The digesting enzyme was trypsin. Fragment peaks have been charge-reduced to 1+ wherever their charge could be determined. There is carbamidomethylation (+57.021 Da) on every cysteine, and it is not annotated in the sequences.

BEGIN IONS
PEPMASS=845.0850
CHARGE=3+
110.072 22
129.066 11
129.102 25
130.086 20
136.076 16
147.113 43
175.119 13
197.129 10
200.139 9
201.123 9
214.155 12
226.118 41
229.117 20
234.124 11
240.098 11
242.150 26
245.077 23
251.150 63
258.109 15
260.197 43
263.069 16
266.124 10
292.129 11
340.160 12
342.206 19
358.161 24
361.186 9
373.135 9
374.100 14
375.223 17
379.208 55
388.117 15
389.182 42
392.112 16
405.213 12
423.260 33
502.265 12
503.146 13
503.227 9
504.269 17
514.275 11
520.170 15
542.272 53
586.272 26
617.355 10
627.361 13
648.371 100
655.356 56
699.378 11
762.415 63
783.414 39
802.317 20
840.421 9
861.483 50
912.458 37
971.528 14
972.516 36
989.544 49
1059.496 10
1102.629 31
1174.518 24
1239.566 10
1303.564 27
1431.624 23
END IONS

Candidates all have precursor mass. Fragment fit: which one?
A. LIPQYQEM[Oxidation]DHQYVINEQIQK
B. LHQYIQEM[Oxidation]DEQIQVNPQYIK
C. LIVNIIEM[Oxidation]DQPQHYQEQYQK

Best fit: B
Matched b and y ions stand at 1 for A, 18 for B and 1 for C.

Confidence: high, 99%
Annotation:
  110.07 imm H
  129.10 y(1)-H2O
  130.09 y(1)-NH3
  136.08 imm Y
  147.11 y(1)
  214.16 internal IQ-CO
  226.12 internal PQ
  240.10 internal QE-H2O
  242.15 internal IQ
  245.08 internal DE
  251.15 b(2)
  258.11 internal QE
  260.20 y(2)
  263.07 internal M[Oxidation]D
  266.12 internal HQ
  292.13 internal QY
  340.16 internal NPQ
  373.14 internal DEQ
  374.10 internal EM[Oxidation]D-H2O
  379.21 b(3)
  389.18 internal PQY
  392.11 internal EM[Oxidation]D
  405.21 internal QYI
  423.26 y(3)
  502.27 internal PQYI
  503.23 internal NPQY
  514.28 a(4)
  520.17 internal QEM[Oxidation]D
  542.27 b(4)
  627.36 a(5)
  648.37 y(5)
  655.36 b(5)
  762.42 y(6)
  783.41 b(6)
  861.48 y(7)
  912.46 b(7)
  972.52 y(8)-NH3
  989.54 y(8)
  1059.50 b(8)
  1102.63 y(9)
  1174.52 b(9)
  1239.57 b(10)-CH4SO
  1303.56 b(10)
  1431.62 b(11)